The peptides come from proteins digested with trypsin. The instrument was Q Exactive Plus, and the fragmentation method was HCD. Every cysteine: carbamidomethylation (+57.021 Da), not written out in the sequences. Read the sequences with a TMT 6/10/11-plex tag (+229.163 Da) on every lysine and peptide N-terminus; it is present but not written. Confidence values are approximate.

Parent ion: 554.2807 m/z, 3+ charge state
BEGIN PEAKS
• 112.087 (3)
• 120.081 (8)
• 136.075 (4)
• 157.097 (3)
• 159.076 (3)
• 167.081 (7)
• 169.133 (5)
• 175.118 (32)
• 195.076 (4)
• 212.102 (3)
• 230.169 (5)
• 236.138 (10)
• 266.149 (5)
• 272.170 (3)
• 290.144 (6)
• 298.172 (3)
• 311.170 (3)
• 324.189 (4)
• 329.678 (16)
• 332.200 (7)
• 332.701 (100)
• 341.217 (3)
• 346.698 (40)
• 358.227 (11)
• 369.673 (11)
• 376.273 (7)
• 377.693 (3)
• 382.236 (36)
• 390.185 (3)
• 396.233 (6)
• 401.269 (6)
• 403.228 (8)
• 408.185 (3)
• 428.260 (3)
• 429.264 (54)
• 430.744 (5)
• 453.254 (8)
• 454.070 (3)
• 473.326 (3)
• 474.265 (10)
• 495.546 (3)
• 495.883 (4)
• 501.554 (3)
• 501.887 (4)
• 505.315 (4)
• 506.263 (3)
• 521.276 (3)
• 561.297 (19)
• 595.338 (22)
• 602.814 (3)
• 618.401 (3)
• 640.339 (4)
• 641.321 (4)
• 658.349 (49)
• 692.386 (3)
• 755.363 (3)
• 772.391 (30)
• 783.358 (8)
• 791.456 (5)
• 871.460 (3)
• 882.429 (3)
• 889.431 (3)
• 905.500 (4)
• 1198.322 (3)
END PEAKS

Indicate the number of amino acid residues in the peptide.
Its length is 13 residues.

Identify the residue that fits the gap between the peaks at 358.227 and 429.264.
Difference 71.037, in line with alanine (A) (residue mass 71.037).

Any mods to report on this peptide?
Modified: yes (phosphorylation on S4).

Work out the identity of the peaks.
175.118 is y1; 290.144 is y2; 403.228 is y3; 474.265 is y4; 561.297 is y5; 658.349 is y6; 329.678 is y6^2; 772.391 is y7; 871.460 is y8; 358.227 is b1; 429.264 is b2; 889.431 is b6; 640.339 is y6-H2O; 641.321 is y6-NH3; 755.363 is y7-NH3; 377.693 is y7-H2O^2; 595.338 is b4-H3PO4; 692.386 is b5-H3PO4; 791.456 is b6-H3PO4; 905.500 is b7-H3PO4; 401.269 is a2; 159.076 is SA internal; 212.102 is NP internal; 311.170 is PVN internal; 112.087 is Imm-R-NH3; 230.169 is tag ion

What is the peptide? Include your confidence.
* QAPS[Phospho]PVNPSALDR, probability 99%

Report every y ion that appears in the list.
y1, y2, y3, y4, y5, y6, y7 and y8.

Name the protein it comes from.
DAB2 interacting protein b isoform X1 (dab2ipb, A5PF31), residues 987 to 999.

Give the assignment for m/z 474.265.
The ion at m/z 474.265 is y4, corresponding to the last 4 residues (ALDR), charge 1+.